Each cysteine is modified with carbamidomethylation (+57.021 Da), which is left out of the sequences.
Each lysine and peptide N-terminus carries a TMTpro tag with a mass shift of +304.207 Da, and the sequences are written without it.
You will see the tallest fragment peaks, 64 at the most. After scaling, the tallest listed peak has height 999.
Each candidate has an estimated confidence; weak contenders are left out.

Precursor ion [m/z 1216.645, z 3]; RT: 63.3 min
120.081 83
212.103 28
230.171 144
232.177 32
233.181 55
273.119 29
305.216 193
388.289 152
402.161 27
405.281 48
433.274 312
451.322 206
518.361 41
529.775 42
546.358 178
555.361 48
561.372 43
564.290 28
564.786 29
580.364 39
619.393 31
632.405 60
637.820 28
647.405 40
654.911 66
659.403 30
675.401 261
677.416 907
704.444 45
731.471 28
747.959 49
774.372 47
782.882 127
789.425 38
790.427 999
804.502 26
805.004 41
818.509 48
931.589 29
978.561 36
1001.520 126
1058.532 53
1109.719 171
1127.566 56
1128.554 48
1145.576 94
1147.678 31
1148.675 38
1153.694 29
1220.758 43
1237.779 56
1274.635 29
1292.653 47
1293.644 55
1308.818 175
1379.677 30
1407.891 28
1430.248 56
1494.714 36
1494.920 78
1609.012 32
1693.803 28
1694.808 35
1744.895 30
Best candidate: QLEDPNGSFSNAEMSELSVAQKPEK
Reliability: 0.99
Mods: only the fixed ones
Formula: C139[13C]21H258N34[15N]6O53S
Bonds covered: 18 of 24
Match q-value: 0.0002
Taxon: Homo sapiens
Observed mass: 3646.913 Da
Stretches of unproven order: P5-N6, G7-S8, N11-E13, M14-E16
Fragment annotation:
| m/z | ion |
|---|---|
| 451.322 | y1 |
| 580.364 | y2 |
| 677.416 | y3 |
| 1109.719 | y4 |
| 555.361 | y4++ |
| 1237.779 | y5 |
| 619.393 | y5++ |
| 1308.818 | y6 |
| 654.911 | y6++ |
| 1407.891 | y7 |
| 704.444 | y7++ |
| 1494.920 | y8 |
| 747.959 | y8++ |
| 804.502 | y9++ |
| 433.274 | b1 |
| 546.358 | b2 |
| 675.401 | b3 |
| 790.427 | b4 |
| 1001.520 | b6 |
| 1145.576 | b8 |
| 1292.653 | b9 |
| 1379.677 | b10 |
| 1693.803 | b13 |
| 659.403 | y3-H2O |
| 1220.758 | y5-NH3 |
| 1127.566 | b8-H2O |
| 1128.554 | b8-NH3 |
| 1274.635 | b9-H2O |
| 405.281 | a1 |
| 518.361 | a2 |
| 647.405 | a3 |
| 212.103 | int. PN |
| 273.119 | int. SNA |
| 402.161 | int. SNAE |
| 561.372 | int. QK |
| 632.405 | int. AQK |
| 731.471 | int. VAQK |
| 120.081 | imm F |
| 305.216 | cleaved tag |
| 805.004 | y9++ 13C |
| 1694.808 | b13 13C |

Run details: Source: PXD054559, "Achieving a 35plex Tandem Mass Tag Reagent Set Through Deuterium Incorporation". The biological material was derived from Homo sapiens. The sample: material: cells. Digestion enzyme: trypsin. The data were collected using HCD fragmentation.